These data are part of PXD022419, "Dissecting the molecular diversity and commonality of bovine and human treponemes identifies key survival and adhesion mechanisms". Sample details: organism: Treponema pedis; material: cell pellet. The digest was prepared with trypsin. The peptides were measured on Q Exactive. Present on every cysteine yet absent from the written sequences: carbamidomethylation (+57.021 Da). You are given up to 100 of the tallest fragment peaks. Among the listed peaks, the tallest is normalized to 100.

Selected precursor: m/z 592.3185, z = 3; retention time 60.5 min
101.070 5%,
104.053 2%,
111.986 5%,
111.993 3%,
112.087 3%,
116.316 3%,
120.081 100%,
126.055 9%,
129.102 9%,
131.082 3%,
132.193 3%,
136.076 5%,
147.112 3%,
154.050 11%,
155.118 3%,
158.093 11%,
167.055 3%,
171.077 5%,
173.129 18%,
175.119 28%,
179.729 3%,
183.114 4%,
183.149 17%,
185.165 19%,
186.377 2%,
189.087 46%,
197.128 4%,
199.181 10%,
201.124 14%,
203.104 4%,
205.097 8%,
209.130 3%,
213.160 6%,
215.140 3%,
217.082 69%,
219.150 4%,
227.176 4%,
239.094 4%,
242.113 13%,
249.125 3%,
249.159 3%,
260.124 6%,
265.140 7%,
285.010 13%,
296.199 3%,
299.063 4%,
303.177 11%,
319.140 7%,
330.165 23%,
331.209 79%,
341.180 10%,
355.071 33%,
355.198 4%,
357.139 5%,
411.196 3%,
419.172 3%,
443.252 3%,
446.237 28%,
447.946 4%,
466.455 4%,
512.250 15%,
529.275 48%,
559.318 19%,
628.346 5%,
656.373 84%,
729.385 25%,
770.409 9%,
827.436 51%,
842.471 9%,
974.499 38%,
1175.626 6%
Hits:
#1 SEILSATVFGNPIDGVR (0.99)
Calculated mass: 1773.9261 Da
Error: +4.3 ppm
Explained intensity: 65%
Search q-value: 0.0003
From protein: Trypsin domain-containing protein (TPE_2799, S6A5D3)
Residues: 323-339
Precursor neutral mass: 1773.934 Da
Annotated peaks:
mz,ion
175.119,y1
331.209,y3
446.237,y4
559.318,y5
656.373,y6
770.409,y7
827.436,y8
974.499,y9
217.082,b2
330.165,b3
443.252,b4
158.093,y1-NH3
189.087,a2
173.129,internal-LS-CO
183.114,internal-LS-H2O
199.181,internal-IL-CO
201.124,internal-LS
205.097,internal-FG
227.176,internal-IL
242.113,internal-SAT-H2O
260.124,internal-SAT
319.140,internal-FGN
112.087,imm R-NH3
120.081,imm F